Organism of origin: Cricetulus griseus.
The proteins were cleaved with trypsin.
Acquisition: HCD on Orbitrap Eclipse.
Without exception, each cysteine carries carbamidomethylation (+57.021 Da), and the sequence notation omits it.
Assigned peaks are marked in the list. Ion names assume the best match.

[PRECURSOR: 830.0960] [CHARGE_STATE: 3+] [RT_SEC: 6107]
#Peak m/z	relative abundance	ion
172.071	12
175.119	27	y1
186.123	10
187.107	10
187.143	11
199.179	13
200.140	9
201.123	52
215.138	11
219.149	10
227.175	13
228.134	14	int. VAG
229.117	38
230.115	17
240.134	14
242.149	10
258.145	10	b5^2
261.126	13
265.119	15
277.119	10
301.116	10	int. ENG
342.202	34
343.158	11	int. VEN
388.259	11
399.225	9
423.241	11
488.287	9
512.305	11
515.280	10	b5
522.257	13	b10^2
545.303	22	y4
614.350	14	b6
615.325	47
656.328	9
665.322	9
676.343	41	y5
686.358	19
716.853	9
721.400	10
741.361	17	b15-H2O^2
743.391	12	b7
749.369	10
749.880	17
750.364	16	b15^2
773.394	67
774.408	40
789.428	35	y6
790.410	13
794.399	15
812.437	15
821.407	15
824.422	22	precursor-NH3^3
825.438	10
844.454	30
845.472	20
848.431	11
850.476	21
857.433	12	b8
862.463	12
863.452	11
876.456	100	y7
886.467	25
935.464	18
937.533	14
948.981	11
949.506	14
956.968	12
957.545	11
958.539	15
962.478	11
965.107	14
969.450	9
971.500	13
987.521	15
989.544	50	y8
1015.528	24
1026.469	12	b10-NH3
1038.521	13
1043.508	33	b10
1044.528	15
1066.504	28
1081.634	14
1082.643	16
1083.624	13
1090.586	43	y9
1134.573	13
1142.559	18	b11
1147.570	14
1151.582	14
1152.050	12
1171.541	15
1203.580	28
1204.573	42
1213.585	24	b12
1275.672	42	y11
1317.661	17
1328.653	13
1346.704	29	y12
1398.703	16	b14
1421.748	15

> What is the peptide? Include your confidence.
TAKDVVENGEVAGQTLSLMEQLR
Probability: 0.99

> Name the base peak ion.
The signal at m/z 876.456 corresponds to y7, namely the last 7 residues (SLMEQLR), charge 1+.

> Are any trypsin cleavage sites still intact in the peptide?
Yes, 1: after K3.

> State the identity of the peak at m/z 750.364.
The ion at m/z 750.364 is b15^2, corresponding to the first 15 residues (TAKDVVENGEVAGQT), charge 2+.